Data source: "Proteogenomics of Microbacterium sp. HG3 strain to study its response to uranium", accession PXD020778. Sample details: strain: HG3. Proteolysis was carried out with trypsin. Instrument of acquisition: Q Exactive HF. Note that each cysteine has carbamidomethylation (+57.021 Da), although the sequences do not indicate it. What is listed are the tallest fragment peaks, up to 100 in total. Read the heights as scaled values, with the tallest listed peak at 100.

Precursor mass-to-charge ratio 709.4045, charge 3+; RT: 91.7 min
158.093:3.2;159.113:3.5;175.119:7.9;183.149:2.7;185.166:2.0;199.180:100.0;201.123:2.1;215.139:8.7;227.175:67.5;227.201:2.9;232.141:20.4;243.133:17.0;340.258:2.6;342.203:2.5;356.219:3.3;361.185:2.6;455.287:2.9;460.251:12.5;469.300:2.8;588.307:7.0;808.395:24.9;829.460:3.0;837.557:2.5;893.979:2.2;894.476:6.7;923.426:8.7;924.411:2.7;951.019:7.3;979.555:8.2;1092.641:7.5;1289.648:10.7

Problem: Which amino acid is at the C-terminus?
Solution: It is arginine (R).

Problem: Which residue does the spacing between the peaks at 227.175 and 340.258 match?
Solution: Between the peaks lies a gap of 113.083, matching leucine or isoleucine (L/I), for which the residue mass is 113.084.

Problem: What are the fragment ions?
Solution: {"y1-NH3": 158.09, "y1": 175.12, "a2": 199.18, "int(IE-CO)": 215.14, "b2": 227.18, "y2": 232.14, "int(IE)": 243.13, "b3": 340.26, "int(IEV)": 342.20, "int(LIE)": 356.22, "y3": 361.19, "int(LIEV)": 455.29, "y4": 460.25, "b4": 469.30, "y5": 588.31, "y7": 808.40, "y15++": 829.46, "b7": 837.56, "y16++": 893.98, "y8": 923.43, "y12": 1289.65}

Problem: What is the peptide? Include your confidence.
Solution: LLIEVLRPLGVDGYQVEGR
Match confidence: very strong, 99%
Alternatives: none

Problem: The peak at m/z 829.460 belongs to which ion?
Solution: The peak at m/z 829.460 comes from y15++, that is, the last 15 residues (VLRPLGVDGYQVEGR), charge 2+.

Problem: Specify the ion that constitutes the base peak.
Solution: m/z: 199.180 | Ion: a2 | Description: the first 2 residues (LL), charge 1+, minus CO

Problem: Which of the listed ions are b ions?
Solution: b2, b3, b4 and b7.